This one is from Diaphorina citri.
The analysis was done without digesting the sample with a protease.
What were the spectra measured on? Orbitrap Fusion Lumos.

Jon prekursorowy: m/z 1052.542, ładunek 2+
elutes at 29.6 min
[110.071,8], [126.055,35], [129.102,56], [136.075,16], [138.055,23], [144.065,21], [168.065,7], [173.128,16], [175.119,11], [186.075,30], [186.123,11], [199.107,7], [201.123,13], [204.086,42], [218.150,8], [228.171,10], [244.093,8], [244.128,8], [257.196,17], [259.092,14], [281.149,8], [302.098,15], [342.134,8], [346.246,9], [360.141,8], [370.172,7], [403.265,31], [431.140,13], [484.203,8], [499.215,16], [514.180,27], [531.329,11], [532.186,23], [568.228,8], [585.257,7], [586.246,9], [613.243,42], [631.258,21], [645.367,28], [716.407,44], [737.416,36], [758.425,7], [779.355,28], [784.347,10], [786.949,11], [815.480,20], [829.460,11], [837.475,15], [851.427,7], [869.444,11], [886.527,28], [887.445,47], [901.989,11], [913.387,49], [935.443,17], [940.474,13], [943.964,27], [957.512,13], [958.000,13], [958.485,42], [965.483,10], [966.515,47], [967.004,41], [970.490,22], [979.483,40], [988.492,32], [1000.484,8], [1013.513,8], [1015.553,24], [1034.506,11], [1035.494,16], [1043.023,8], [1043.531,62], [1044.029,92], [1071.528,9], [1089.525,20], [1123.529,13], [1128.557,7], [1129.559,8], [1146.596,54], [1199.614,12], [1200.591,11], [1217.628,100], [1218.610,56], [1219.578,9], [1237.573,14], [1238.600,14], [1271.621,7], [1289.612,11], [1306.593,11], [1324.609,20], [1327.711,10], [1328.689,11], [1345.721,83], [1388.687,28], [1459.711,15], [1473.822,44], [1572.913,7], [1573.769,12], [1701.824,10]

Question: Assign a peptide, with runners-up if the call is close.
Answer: GDEETVKKAMEAVANQGKAK
Assignment confidence: 99%
Other possibilities: none

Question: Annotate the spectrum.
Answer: y1-H2O = 129.102 | GK internal = 186.123 | y2-NH3 = 201.123 | y2 = 218.150 | VK internal = 228.171 | KK internal = 257.196 | EE internal = 259.092 | b3 = 302.098 | y3 = 346.246 | EET internal = 360.141 | y4 = 403.265 | b4 = 431.140 | b5-H2O = 514.180 | y5 = 531.329 | b5 = 532.186 | b6-H2O = 613.243 | b6 = 631.258 | y6 = 645.367 | y7 = 716.407 | y14 2+ = 737.416 | y15 2+ = 786.949 | y8 = 815.480 | y16 2+ = 837.475 | b8-H2O = 869.444 | y9 = 886.527 | b8 = 887.445 | y17 2+ = 901.989 | b18-NH3 2+ = 935.443 | b9-H2O = 940.474 | b18 2+ = 943.964 | y18-H2O 2+ = 957.512 | y18-NH3 2+ = 958.000 | b9 = 958.485 | y18 2+ = 966.515 | b19-H2O 2+ = 970.490 | b19 2+ = 979.483 | y10 = 1015.553 | precursor-H2O 2+ = 1043.531 | precursor-NH3 2+ = 1044.029 | b10-H2O = 1071.528 | b10 = 1089.525 | y11-NH3 = 1129.559 | y11 = 1146.596 | y12-H2O = 1199.614 | y12-NH3 = 1200.591 | y12 = 1217.628 | b12 = 1289.612 | y13-H2O = 1327.711 | y13-NH3 = 1328.689 | y13 = 1345.721 | b13 = 1388.687 | b14 = 1459.711 | y14 = 1473.822 | y15 = 1572.913 | b15 = 1573.769 | b16 = 1701.824

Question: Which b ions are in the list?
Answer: b3, b4, b5, b6, b8, b9, b10, b12, b13, b14, b15, b16, b18 and b19.